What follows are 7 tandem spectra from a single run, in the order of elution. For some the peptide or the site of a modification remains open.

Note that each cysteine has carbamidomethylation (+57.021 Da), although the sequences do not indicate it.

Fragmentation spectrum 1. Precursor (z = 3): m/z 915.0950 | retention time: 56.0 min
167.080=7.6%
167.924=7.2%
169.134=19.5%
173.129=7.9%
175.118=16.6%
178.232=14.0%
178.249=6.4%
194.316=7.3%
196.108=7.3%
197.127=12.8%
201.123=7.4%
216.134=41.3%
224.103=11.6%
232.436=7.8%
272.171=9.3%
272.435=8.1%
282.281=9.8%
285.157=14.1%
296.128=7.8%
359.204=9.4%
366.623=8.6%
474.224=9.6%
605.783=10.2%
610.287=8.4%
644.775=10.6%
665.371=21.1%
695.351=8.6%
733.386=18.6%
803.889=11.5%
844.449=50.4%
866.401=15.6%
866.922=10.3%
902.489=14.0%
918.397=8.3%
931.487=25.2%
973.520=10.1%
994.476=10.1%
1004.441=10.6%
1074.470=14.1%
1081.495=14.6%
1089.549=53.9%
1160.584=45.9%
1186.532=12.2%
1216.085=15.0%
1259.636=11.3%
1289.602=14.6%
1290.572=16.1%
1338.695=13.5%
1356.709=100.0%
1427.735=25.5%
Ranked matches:
* SKSFDYGNLS[Phospho]HAPVAGTSPSTLSPSR (prob. 0.55)
* SKS[Phospho]FDYGNLSHAPVAGTSPSTLSPSR (prob. 0.30)
Assignments, assuming the first: 1356.709 y(14); 1089.549 y(11); 844.449 y(8); 1160.584 y(12); 216.134 b(2); 1427.735 y(15); 931.487 y(9); 169.134 int(PV-CO); 175.118 y(1); 866.401 y(17)++; 1289.602 b(12)-H3PO4; 1081.495 b(10)-H3PO4; 285.157 b(3)-H2O; 1338.695 y(14)-H2O; 197.127 int(PV); 1259.636 y(13); 359.204 y(3); 173.129 int(LS-CO); 201.123 int(LS)

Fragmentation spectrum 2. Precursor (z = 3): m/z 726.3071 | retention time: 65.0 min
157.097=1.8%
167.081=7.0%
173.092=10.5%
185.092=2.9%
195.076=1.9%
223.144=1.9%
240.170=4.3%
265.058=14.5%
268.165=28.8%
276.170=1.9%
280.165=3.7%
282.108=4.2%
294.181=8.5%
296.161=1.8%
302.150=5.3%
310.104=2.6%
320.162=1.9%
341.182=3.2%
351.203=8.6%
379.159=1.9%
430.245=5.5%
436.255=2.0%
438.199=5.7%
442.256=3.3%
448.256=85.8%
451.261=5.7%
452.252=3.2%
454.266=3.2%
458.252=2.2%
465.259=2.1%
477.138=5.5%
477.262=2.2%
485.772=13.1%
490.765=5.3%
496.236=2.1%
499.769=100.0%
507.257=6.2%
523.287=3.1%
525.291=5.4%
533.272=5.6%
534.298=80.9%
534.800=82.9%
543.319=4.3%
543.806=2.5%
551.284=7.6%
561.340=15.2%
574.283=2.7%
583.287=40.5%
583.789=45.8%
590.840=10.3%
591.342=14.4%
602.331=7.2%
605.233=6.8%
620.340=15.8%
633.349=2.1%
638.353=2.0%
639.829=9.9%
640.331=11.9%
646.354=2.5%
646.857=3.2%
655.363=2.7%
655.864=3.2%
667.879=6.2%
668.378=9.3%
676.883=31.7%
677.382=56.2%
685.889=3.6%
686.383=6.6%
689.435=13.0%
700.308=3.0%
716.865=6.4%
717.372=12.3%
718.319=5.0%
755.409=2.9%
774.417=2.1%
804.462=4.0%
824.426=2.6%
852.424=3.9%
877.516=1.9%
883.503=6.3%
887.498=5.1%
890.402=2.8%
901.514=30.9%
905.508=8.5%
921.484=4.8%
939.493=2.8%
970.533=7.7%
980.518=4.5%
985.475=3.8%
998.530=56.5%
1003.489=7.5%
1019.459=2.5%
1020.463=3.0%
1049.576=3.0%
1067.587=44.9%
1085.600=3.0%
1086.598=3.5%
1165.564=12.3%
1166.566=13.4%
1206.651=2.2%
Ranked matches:
* M[Oxidation]DPCGS[Phospho]PGPDPSGIPPSSGLR (prob. 0.70)
* M[Oxidation]DPCGS[Phospho]PGPPDSGIPPSSGLR (prob. 0.05)
Assignments, assuming the first: 534.800 y(11)++ 13C; 534.298 y(11)++; 1067.587 y(11); 268.165 int(GIP); 485.772 y(10)++; 717.372 y(15)++; 640.331 y(13)++; 970.533 y(10); 883.503 y(9); 525.291 y(11)-H2O++; 442.256 y(9)++; 452.252 int(PSGIP); 1049.576 y(11)-H2O; 477.262 y(10)-NH3++

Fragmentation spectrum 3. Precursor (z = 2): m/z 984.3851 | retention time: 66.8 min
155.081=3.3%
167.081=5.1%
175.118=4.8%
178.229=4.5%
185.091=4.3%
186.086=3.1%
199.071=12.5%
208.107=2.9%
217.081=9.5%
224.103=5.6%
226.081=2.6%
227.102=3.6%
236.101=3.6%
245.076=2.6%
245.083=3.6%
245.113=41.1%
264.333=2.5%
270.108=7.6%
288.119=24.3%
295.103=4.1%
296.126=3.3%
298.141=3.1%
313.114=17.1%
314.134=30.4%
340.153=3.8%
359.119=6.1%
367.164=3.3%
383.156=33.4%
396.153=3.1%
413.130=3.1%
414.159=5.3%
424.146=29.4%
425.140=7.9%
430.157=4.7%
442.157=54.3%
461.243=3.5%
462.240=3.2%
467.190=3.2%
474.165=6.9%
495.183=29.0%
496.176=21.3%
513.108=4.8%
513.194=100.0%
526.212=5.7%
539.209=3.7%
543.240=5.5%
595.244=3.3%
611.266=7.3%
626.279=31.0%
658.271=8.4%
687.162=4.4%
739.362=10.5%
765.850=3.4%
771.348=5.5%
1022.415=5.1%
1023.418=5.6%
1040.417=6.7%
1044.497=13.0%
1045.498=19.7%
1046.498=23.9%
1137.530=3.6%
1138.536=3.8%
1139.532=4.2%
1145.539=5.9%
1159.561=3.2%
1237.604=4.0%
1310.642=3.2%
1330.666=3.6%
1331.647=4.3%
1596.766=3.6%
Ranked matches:
* [Gln->pyro-Glu]-QNSEALIANDELDCS[Phospho]PE (prob. 0.99)
Assignments: 513.194 b(5); 442.157 b(4); 245.113 y(2); 626.279 b(6); 314.134 y(3)-H3PO4; 424.146 b(4)-H2O; 495.183 b(5)-H2O; 288.119 int(SEA); 313.114 b(3); 199.071 int(SE-H2O); 739.362 b(7); 217.081 int(SE); 270.108 int(SEA-H2O); 474.165 y(4)-H3PO4; 359.119 int(NDE); 414.159 a(4); 430.157 int(ANDE); 687.162 y(5); 295.103 b(3)-H2O; 227.102 y(2)-H2O; 186.086 int(AN); 245.076 int(DE); 226.081 b(2)

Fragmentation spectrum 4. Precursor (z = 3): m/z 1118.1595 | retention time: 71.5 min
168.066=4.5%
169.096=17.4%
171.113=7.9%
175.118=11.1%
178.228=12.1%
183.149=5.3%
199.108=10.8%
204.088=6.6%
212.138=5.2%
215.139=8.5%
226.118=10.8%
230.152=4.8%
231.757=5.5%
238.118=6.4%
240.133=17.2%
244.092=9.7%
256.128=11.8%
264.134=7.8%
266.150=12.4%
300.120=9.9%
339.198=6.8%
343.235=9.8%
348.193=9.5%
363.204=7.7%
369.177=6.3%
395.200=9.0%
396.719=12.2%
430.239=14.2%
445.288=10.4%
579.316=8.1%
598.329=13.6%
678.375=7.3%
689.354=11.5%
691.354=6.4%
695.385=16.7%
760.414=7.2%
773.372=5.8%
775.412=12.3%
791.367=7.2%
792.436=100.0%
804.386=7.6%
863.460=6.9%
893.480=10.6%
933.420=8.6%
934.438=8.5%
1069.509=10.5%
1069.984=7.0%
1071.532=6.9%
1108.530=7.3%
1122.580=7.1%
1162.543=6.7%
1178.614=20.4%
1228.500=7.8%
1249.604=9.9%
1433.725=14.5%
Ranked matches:
* GTTPSDLTPDDS[Phospho]PLQS[Phospho]FPASPTSTPPPAPASR (prob. 0.15)
* GTTPSDLT[Phospho]PDDS[Phospho]PLQSFPASPTSTPPPAPASR (prob. 0.15)
* GTT[Phospho]PSDLTPDDS[Phospho]PLQSFPASPTSTPPPAPASR (prob. 0.10)
* GTT[Phospho]PSDLT[Phospho]PDDSPLQSFPASPTSTPPPAPASR (prob. 0.10)
Assignments, assuming the first: 792.436 y(8); 1178.614 y(12); 240.133 int(APA); 695.385 y(7); 1433.725 y(15); 430.239 y(4); 598.329 y(6); 266.150 int(PPA); 775.412 y(8)-NH3; 396.719 y(8)++; 256.128 int(PAS); 175.118 y(1); 893.480 y(9); 300.120 int(PSD); 348.193 y(7)++; 363.204 int(PPPA); 238.118 int(PAS-H2O); 773.372 b(8)

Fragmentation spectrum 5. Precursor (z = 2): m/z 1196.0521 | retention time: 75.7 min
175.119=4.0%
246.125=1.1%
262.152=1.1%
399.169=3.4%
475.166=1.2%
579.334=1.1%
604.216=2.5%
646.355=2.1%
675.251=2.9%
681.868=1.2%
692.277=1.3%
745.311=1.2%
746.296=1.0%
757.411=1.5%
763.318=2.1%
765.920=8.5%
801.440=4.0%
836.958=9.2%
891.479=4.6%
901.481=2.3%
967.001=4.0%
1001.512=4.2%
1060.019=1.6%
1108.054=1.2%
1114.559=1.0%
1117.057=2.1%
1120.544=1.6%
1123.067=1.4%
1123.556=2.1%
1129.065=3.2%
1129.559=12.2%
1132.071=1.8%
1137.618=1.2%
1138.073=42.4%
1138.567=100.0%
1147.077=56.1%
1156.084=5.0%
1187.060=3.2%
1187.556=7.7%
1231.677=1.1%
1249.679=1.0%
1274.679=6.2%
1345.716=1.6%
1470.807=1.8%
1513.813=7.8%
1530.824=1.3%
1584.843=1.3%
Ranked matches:
* QYS[Phospho]MEAAPAAPFRPSQGFLSR (prob. 0.99)
Assignments: 1147.077 precursor-H3PO4++; 836.958 y(16)++; 765.920 y(14)++; 1513.813 y(14)-NH3; 1187.556 precursor-NH3++; 1274.679 y(11)-NH3; 891.479 y(8); 1001.512 y(19)-H3PO4++; 175.119 y(1); 967.001 y(18)++; 801.440 y(15)++; 1187.060 precursor-H2O++; 901.481 y(17)++; 763.318 b(7)-H3PO4; 646.355 y(11)++; 1060.019 b(20)-H3PO4++; 1345.716 y(12)-NH3; 757.411 y(14)-NH3++; 1530.824 y(14); 1584.843 y(15)-NH3; 692.277 b(6)-H3PO4; 681.868 y(12)++; 579.334 y(5); 262.152 y(2)

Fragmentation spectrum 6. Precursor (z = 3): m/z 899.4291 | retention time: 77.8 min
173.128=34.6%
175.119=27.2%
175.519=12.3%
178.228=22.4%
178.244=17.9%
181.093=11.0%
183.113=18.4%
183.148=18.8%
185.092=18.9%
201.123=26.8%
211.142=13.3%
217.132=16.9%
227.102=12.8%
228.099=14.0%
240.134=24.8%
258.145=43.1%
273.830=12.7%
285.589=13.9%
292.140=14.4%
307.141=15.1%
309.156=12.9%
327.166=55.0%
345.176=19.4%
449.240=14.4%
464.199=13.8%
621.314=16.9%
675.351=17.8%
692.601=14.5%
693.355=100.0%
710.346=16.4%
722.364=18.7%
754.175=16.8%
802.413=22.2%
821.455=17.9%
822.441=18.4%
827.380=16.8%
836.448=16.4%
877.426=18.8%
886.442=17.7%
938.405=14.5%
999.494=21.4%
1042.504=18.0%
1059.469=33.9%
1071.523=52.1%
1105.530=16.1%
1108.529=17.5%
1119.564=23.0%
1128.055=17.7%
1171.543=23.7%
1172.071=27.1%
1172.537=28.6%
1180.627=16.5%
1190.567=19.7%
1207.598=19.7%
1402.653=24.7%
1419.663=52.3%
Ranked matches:
* SGISLGS[Phospho]PFHLTPDQEEKPFTSNK (prob. 0.60)
* SGISLGSPFHLT[Phospho]PDQEEKPFTSNK (prob. 0.30)
Assignments, assuming the first: 693.355 y(6); 327.166 b(4)-H2O; 1419.663 y(12); 258.145 b(3); 240.134 b(3)-H2O; 1402.653 y(12)-NH3; 999.494 y(17)-NH3++; 1190.567 y(10)-NH3; 1207.598 y(10); 345.176 b(4); 877.426 y(15)-NH3++; 1042.504 y(18)-H3PO4++; 821.455 y(7); 675.351 y(6)-H2O; 710.346 y(12)++; 938.405 b(17)++; 449.240 y(4)

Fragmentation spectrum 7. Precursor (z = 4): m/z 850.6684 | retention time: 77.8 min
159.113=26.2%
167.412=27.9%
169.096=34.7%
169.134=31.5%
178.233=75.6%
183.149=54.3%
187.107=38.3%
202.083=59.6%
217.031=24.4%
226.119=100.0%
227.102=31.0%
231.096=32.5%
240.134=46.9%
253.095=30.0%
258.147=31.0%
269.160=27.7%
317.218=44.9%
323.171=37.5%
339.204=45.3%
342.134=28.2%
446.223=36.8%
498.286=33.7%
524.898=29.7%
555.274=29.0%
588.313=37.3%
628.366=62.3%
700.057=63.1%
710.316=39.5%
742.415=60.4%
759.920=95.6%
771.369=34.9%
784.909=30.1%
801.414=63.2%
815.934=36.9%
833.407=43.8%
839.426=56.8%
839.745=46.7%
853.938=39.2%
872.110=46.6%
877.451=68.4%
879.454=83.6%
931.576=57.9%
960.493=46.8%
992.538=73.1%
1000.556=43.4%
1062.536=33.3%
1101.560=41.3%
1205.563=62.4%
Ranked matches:
* NSS[Phospho]AITS[Phospho]PKGSLPPAALEPQTTVIHNPVDGIK (prob. 0.40)
* NSSAITS[Phospho]PKGS[Phospho]LPPAALEPQTTVIHNPVDGIK (prob. 0.20)
* NSS[Phospho]AITSPKGS[Phospho]LPPAALEPQTTVIHNPVDGIK (prob. 0.10)
* NSSAIT[Phospho]S[Phospho]PKGSLPPAALEPQTTVIHNPVDGIK (prob. 0.05)
Assignments, assuming the first: 759.920 y(14)++; 1205.563 b(12)-H3PO4; 628.366 y(6); 742.415 y(7); 202.083 b(2); 240.134 int(PAA); 317.218 y(3); 1000.556 y(19)++; 815.934 y(15)-NH3++; 771.369 b(16)-H3PO4++; 258.147 int(GSL); 159.113 y(3)++

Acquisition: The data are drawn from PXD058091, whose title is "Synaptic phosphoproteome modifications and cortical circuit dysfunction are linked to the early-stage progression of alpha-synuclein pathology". This sample is of Mus musculus origin. The proteins underwent trypsin digestion. Spectra were recorded on Orbitrap Fusion Lumos using HCD fragmentation.